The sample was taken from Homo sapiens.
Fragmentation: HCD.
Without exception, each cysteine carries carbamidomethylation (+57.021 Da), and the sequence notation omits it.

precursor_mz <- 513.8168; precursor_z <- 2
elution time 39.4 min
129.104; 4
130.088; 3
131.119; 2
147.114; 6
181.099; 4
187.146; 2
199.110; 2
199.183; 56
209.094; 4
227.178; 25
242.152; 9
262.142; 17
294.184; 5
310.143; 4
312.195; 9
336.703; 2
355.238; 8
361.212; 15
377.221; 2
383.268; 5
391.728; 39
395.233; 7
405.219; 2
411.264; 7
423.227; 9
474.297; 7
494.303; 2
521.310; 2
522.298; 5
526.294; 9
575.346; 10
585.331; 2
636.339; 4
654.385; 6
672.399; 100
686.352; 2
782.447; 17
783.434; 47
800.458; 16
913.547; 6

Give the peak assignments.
{"y1 +K": 147.114, "y2 +D": 262.142, "y3 +V": 361.212, "y4 +L": 474.297, "y5 +T": 575.346, "y6 +P": 672.399, "y6++": 336.703, "y7 +Q": 800.458, "y8 +L": 913.547, "b2 +LL": 227.178, "b3 +Q": 355.238, "y1-H2O": 129.104, "y1-NH3": 130.088, "y6-H2O": 654.385, "y7-H2O": 782.447, "y7-NH3": 783.434, "y7-H2O++": 391.728, "a2": 199.183, "int(PT-H2O)": 181.099, "int(PT)": 199.110, "int(LQ)": 242.152, "int(PTL-H2O)": 294.184, "int(PTL)": 312.195, "int(PTLV)": 411.264, "int(PTLVD)": 526.294}

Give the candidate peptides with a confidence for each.
- LLQPTLVDK | 0.99